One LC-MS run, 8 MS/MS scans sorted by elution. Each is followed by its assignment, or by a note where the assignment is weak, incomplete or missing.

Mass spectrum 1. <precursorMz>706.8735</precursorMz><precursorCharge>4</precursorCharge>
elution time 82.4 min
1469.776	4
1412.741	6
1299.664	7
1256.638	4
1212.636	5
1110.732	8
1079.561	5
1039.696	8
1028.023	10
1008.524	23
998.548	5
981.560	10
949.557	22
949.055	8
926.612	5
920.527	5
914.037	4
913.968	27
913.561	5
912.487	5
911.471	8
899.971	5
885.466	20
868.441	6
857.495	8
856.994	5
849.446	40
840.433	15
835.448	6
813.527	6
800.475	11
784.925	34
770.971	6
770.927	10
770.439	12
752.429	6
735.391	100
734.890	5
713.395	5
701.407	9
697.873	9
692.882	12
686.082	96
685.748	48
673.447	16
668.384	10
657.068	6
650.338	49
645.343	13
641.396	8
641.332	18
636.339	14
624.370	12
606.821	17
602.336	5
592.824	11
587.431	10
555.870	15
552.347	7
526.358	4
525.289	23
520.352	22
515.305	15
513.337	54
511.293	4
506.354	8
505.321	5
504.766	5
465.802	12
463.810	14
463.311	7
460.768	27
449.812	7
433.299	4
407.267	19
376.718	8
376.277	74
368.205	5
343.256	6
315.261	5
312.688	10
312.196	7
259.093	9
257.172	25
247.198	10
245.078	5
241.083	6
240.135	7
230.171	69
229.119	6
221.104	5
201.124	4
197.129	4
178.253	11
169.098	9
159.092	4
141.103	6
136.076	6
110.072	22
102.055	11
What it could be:
#1 [TMT6plex]-W[Dioxidation]K[TMT6plex]DEYSIGVEEIDEQHK[TMT6plex] - good
From protein: Hemerythrin-like metal-binding protein (Dhaf_0183, B8FZG8); Order taken from the database: W1-D3
What each peak is:
mz,ion
102.06,imm. E
110.07,imm. H
136.08,imm. Y
159.09,imm. W
201.12,internal-SI
229.12,internal-VE
230.17,whole tag
241.08,internal-EE-H2O
245.08,internal-DE
257.17,y2 2+
259.09,internal-EE
312.69,y3-NH3 2+
376.28,y1
376.72,y4-H2O 2+
460.77,b3 2+
513.34,y2
525.29,b4 2+
602.34,internal-K[TMT6plex]DE
606.82,b5 2+
624.37,y3-NH3
641.33,b6-H2O 2+
641.40,y3
650.34,b6 2+
697.87,b7-H2O 2+
735.39,b8 2+
752.43,y4-H2O
770.44,y4
784.93,b9 2+
840.43,b10-H2O 2+
849.45,b10 2+
868.44,y5-NH3
885.47,y5
913.97,b11 2+
920.53,b3
998.55,y6
1028.02,b13 2+
1212.64,b5
1256.64,y8
1299.66,b6
1412.74,b7
1469.78,b8

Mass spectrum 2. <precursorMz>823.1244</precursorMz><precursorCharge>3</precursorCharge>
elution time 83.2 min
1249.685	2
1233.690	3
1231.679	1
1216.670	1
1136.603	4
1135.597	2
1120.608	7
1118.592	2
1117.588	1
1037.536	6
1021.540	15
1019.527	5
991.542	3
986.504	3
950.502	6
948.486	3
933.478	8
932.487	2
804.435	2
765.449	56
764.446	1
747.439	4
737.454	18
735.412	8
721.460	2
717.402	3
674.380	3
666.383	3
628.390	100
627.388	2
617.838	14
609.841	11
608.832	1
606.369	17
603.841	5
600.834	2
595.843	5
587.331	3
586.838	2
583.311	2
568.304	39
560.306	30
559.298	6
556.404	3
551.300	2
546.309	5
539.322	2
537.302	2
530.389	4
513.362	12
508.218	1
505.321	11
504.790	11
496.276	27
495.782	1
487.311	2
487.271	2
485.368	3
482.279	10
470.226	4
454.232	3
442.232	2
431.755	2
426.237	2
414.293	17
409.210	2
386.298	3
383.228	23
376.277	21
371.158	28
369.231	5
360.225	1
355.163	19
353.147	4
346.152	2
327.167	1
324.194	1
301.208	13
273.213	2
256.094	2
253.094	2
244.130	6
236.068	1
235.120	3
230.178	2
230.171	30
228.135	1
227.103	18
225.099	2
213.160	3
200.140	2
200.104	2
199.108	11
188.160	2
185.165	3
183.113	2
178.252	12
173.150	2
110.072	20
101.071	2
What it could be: not identified

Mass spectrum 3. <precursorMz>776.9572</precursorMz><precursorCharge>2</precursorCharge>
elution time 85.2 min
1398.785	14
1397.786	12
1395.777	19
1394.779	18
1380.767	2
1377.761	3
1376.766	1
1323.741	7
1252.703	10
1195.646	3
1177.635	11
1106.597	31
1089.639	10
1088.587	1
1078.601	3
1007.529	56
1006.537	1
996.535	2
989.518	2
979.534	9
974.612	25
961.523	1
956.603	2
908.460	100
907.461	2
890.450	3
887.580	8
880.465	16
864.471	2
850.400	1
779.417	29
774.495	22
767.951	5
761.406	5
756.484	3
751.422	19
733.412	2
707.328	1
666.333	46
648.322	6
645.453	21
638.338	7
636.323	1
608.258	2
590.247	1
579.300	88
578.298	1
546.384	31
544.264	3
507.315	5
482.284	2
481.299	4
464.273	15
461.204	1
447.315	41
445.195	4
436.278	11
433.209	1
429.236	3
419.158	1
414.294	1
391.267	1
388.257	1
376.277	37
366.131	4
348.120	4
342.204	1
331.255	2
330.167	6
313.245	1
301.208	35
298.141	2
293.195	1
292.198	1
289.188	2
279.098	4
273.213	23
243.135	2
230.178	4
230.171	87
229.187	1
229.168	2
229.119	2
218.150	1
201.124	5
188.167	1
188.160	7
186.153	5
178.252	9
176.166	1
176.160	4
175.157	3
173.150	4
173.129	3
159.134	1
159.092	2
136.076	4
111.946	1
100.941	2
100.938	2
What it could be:
#1 [TMT6plex]-AYDSIEVVAK[TMT6plex] - firm
From protein: Putative cell wall binding repeat 2-containing protein (Dhaf_4483, B8FWI6); Order taken from the database: none
What each peak is:
mz,ion
136.08,imm. Y
173.13,internal-SI-CO
201.12,internal-SI
229.12,internal-EV
230.17,whole tag
243.14,internal-IE
273.21,a1
279.10,internal-YD
301.21,b1
330.17,internal-SIE
342.20,internal-IEV
348.12,internal-YDS-H2O
366.13,internal-YDS
376.28,y1
429.24,internal-SIEV
436.28,a2
445.20,internal-DSIE
447.32,y2
464.27,b2
546.38,y3
579.30,b3
638.34,a4
645.45,y4
648.32,b4-H2O
666.33,b4
751.42,a5
756.48,y5-H2O
761.41,b5-H2O
767.95,precursor-H2O 2+
774.50,y5
779.42,b5
880.47,a6
887.58,y6
890.45,b6-H2O
908.46,b6
956.60,y7-H2O
974.61,y7
979.53,a7
989.52,b7-H2O
1007.53,b7
1078.60,a8
1088.59,b8-H2O
1089.64,y8
1106.60,b8
1177.64,b9
1252.70,y9

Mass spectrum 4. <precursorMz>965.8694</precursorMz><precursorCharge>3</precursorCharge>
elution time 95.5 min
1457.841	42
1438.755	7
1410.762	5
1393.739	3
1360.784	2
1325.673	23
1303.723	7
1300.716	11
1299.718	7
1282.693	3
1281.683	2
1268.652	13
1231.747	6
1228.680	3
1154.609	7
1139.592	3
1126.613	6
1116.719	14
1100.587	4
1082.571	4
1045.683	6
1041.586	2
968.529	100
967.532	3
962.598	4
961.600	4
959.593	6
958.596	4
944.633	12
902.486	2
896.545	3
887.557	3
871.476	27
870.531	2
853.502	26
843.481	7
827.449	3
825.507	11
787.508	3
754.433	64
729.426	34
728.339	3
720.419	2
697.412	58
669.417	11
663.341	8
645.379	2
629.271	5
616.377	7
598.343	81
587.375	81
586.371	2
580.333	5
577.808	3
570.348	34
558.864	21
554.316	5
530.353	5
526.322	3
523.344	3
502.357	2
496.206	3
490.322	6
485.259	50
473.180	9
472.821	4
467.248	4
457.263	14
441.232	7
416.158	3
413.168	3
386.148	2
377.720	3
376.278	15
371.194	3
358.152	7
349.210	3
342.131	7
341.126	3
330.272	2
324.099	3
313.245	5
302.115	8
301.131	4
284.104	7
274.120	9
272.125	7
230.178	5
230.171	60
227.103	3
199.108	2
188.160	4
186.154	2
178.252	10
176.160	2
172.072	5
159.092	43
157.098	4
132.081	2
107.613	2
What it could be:
#1 [TMT6plex]-N[Ammonia-loss]GTIVGVDWNGIPEDATK[TMT6plex]PNK[TMT6plex] - fair
What each peak is:
mz,ion
157.10,internal-VG
159.09,imm. W
172.07,internal-NG
199.11,internal-PE-CO
227.10,internal-PE
230.17,whole tag
272.13,internal-GVD
274.12,internal-DW-CO
301.13,internal-WN
302.12,internal-DW
342.13,internal-PED
358.15,internal-WNG
371.19,internal-VGVD
376.28,y1
413.17,internal-PEDA
416.16,internal-DWN
457.26,a3
467.25,b3-H2O
472.82,y4 2+
473.18,internal-DWNG
485.26,b3
490.32,y2
523.34,y5 2+
530.35,internal-ATK[TMT6plex]
558.86,y6 2+
570.35,y3-NH3
580.33,b4-H2O
587.38,y3
598.34,b4
616.38,y7 2+
645.38,internal-DATK[TMT6plex]
669.42,a5
697.41,b5
720.42,y9-H2O 2+
729.43,y9 2+
754.43,b6
825.51,a7
853.50,b7
871.48,internal-PEDATK[TMT6plex]
944.63,y4
968.53,b8
1045.68,y5
1116.72,y6
1126.61,a9
1154.61,b9
1231.75,y7
1268.65,b10
1325.67,b11
1360.78,y8
1410.76,a12
1438.76,b12
1457.84,y9

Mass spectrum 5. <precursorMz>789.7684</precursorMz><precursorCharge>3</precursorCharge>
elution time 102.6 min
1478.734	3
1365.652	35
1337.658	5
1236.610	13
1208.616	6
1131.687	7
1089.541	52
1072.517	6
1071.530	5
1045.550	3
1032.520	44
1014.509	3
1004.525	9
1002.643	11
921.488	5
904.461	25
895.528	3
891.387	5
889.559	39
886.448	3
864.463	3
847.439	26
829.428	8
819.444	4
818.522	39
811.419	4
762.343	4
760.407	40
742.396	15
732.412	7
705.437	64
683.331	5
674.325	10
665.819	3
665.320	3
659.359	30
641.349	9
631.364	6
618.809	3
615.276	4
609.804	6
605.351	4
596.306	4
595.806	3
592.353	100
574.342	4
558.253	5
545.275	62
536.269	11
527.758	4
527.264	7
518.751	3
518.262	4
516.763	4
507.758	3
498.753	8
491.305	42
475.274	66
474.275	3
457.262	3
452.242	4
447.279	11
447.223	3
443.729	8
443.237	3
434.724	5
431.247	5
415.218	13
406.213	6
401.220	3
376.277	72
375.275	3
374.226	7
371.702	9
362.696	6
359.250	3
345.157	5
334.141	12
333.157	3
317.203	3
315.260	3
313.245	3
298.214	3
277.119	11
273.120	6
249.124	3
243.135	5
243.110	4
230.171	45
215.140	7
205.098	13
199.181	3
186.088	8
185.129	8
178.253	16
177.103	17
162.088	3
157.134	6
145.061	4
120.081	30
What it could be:
#1 [TMT6plex]-SGTPSTSGQGFEIALITDK[TMT6plex] - firm
From protein: Basic membrane lipoprotein (Dhaf_2259, B8FSS9); Order taken from the database: P4-S5
What each peak is:
mz,ion
120.08,imm. F
145.06,internal-SG
157.13,internal-IA-CO
177.10,internal-GF-CO
185.13,internal-IA
186.09,internal-GQ
205.10,internal-GF
215.14,internal-IT
230.17,whole tag
243.11,internal-GQG
243.14,internal-EI
249.12,internal-FE-CO
273.12,internal-SGQ
277.12,internal-FE
298.21,internal-IAL
317.20,b1
333.16,internal-QGF
334.14,internal-GFE
359.25,y1-NH3
374.23,b2
376.28,y1
447.22,internal-GFEI
447.28,a3
457.26,b3-H2O
474.28,y2-NH3
475.27,b3
491.31,y2
558.25,internal-PSTSGQ
574.34,y3-H2O
592.35,y3
631.36,y9-NH3 2+
641.35,b5-H2O
659.36,b5
705.44,y4
732.41,a6
742.40,b6-H2O
760.41,b6
818.52,y5
819.44,a7
829.43,b7-H2O
847.44,b7
886.45,b8-H2O
889.56,y6
904.46,b8
1002.64,y7
1004.53,a9
1014.51,b9-H2O
1032.52,b9
1071.53,b10-H2O
1072.52,b10-NH3
1089.54,b10
1131.69,y8
1208.62,a11
1236.61,b11
1337.66,a12
1365.65,b12
1478.73,b13

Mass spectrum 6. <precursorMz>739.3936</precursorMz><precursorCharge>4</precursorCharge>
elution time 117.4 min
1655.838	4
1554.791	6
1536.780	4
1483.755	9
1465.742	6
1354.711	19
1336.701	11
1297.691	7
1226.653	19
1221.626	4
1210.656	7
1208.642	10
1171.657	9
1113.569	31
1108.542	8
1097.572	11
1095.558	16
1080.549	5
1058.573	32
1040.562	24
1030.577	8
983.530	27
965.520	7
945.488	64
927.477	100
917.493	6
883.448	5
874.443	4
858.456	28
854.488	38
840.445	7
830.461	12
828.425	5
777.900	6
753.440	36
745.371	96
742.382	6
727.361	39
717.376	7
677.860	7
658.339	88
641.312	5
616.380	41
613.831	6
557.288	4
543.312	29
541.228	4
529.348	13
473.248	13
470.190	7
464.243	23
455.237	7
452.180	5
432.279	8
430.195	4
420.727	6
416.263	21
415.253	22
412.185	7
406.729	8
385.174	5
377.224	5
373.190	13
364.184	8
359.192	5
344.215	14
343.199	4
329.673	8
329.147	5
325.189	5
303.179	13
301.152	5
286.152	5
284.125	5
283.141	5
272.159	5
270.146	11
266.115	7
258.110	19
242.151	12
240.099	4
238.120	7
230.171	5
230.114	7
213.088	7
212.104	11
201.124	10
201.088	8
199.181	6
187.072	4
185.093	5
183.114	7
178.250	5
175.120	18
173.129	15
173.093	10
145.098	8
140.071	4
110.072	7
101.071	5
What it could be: no reliable match

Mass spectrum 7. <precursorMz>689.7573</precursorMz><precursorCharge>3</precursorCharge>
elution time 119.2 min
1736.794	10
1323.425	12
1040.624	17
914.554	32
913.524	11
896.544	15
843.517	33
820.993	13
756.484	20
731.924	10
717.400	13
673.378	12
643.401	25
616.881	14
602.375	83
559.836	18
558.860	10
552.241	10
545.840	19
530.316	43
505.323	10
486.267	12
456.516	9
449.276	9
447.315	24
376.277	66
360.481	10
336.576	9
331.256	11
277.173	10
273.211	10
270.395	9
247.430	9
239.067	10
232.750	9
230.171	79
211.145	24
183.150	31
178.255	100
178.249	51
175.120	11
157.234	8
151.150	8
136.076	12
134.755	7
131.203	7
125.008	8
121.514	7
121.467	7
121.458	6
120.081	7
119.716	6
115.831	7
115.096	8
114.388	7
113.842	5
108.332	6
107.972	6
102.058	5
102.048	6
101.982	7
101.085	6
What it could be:
#1 [TMT6plex]-TQALLSAIPIIDPEK[TMT6plex] - firm
From protein: Oligopeptide/dipeptide ABC transporter, ATPase subunit (Dhaf_0457, B8G201); Order taken from the database: T1-A3, P9-I11
What each peak is:
mz,ion
230.17,whole tag
376.28,y1
505.32,y2
530.32,b3
602.38,y3
643.40,b4
717.40,y4
756.48,b5
843.52,b6
896.54,b7-H2O
914.55,b7
1040.62,y7

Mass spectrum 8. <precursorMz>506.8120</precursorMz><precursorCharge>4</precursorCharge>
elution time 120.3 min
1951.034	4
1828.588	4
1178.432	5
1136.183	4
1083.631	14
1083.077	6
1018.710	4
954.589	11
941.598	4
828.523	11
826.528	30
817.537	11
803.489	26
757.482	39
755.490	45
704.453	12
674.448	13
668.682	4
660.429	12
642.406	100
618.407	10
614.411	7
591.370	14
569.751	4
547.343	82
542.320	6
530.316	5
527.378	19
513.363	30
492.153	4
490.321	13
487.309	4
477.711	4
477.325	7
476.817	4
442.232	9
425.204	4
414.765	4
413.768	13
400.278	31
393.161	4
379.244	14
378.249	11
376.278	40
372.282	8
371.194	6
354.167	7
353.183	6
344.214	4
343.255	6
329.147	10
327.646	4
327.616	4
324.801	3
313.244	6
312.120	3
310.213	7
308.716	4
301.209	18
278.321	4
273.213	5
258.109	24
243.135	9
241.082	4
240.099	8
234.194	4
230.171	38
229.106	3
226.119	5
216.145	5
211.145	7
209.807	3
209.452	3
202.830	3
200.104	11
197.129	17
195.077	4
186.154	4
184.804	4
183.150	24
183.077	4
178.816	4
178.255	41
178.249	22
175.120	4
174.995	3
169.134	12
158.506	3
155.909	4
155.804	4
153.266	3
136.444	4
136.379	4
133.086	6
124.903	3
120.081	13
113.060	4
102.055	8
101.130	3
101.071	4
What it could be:
#1 [TMT6plex]-AVLELAQELAPIGNK[TMT6plex] - firm
From protein: Formiminotransferase-cyclodeaminase (Dhaf_3495, B8FQ52); Order taken from the database: none
What each peak is:
mz,ion
101.07,imm. Q
102.06,imm. E
183.15,internal-PI-CO
200.10,internal-AQ
211.15,internal-PI
230.17,whole tag
240.10,internal-QE-H2O
243.14,internal-LE
258.11,internal-QE
273.21,a1
301.21,b1
329.15,internal-AQE
353.18,internal-QEL-H2O
371.19,internal-QEL
372.28,a2
376.28,y1
379.24,y5 2+
400.28,b2
414.77,y6 2+
442.23,internal-ELAQ
490.32,y2
513.36,b3
530.32,y3-NH3
547.34,y3
614.41,a4
642.41,b4
660.43,y4
755.49,b5
757.48,y5
826.53,b6
828.52,y6
941.60,y7
954.59,b7
1083.63,b8

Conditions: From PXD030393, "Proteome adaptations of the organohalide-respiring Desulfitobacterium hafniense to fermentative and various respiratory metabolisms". Species: Desulfitobacterium hafniense DCB-2. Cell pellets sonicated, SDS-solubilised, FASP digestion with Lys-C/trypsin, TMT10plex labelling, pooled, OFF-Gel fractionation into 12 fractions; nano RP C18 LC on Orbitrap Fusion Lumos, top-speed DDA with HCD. Experimental condition: strain: DCB-2; material: cells; extract: OFF-Gel peptide fraction; fraction: 02. Cleavage enzyme: trypsin. Fragment spectra were generated by HCD and measured on Orbitrap Fusion Lumos.